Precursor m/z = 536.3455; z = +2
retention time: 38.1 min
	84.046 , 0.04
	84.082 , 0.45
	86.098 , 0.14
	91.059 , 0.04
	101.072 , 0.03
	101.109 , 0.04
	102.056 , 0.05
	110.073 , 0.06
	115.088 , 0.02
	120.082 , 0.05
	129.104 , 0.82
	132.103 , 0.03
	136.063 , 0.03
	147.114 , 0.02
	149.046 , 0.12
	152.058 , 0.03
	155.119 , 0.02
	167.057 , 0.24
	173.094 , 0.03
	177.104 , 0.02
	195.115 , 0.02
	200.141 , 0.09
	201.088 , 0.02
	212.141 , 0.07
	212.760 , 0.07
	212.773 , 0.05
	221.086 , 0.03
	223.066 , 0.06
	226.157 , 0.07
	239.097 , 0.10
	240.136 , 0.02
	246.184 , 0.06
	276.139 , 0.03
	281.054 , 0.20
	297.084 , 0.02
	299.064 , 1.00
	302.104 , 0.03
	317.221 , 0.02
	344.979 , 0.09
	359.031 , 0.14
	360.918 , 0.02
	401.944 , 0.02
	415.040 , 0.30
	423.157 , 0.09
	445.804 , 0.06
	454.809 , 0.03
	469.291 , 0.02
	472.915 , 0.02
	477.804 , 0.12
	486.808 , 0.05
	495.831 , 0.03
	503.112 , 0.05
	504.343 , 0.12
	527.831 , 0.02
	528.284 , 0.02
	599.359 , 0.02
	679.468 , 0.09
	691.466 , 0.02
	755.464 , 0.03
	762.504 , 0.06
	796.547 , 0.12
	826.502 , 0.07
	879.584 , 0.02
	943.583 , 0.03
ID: KM[Oxidation]PRLIAKV, 0.90
Error: +12.1 ppm
Backbone bonds with an ion: 5 of 8
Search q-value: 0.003
From protein: Eukaryotic translation initiation factor 5 (EIF5, P55010)
Protein positions: 17-25
Neutral mass: 1070.676 Da
Fragment matches: 84.082 (imm K-NH3), 86.098 (imm L/I), 101.109 (a1), 212.141 (b2-CH4SO), 246.184 (y2), 276.139 (b2), 317.221 (y3), 469.291 (b8-NH3^2), 477.804 (b8^2), 504.343 (prec-CH4SO^2), 527.831 (prec-NH3^2), 691.466 (b6-CH4SO), 755.464 (b6), 762.504 (b7-CH4SO), 796.547 (y7), 826.502 (b7), 879.584 (y8-CH4SO), 943.583 (y8)

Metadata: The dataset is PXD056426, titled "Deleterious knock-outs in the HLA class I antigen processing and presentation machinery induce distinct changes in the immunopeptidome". The sample was prepared from Homo sapiens. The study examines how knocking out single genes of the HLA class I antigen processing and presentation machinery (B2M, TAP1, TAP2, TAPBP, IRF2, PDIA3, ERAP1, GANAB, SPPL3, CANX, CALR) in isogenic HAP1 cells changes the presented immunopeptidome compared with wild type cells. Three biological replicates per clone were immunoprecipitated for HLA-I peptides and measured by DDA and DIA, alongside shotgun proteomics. Sample details: strain: HAP1; material: cultured cells; extract: HLA class I immunopeptides (W6/32 immunoprecipitation). The peptides under study were measured in the absence of a protease digestion step. The instrument was Q Exactive HF, and the fragmentation method was HCD.